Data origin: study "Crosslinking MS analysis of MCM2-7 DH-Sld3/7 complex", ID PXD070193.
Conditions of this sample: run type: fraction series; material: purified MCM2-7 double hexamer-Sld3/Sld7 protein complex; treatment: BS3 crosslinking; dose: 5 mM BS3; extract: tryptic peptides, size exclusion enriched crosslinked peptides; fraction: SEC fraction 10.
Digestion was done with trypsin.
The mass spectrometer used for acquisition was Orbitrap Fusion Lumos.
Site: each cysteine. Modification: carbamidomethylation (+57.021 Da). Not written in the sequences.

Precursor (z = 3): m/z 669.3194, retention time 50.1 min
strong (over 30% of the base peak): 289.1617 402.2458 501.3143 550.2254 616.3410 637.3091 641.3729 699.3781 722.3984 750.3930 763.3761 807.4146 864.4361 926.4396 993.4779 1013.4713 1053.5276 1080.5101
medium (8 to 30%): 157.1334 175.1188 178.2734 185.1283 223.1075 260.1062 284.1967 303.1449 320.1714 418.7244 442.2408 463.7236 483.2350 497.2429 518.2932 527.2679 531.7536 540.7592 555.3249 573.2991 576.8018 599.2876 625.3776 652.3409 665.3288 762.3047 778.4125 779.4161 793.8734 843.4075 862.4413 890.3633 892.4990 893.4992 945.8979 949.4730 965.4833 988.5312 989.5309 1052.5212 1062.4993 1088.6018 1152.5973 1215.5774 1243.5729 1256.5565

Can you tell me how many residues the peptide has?
Residues: 17.

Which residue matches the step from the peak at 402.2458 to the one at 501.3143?
Peak-to-peak difference 99.0685; matches valine (V), residue mass 99.0684.

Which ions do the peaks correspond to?
- 175.1188: y(1)+
- 289.1617: y(2)+
- 402.2458: y(3)+
- 501.3143: y(4)+
- 616.3410: y(5)+
- 763.3761: y(6)+
- 926.4396: y(7)+
- 463.7236: y(7)++
- 1013.4713: y(8)+
- 1256.5565: y(11)+
- 320.1714: b(2)+
- 483.2350: b(3)+
- 637.3091: b(5)+
- 750.3930: b(6)+
- 807.4146: b(7)+
- 864.4361: b(8)+
- 993.4779: b(9)+
- 497.2429: b(9)++
- 1080.5101: b(10)+
- 540.7592: b(10)++
- 1243.5729: b(11)+
- 699.3781: y(6)-CH4SO+
- 862.4413: y(7)-CH4SO+
- 949.4730: y(8)-CH4SO+
- 303.1449: b(2)-NH3+
- 1062.4993: b(10)-H2O+
- 531.7536: b(10)-H2O++
- 722.3984: a(6)+
- 779.4161: a(7)+
- 965.4833: a(9)+
- 1052.5212: a(10)+
- 1215.5774: a(11)+

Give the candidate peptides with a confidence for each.
YRYPGIGGESYM(ox)DVINR [0.99]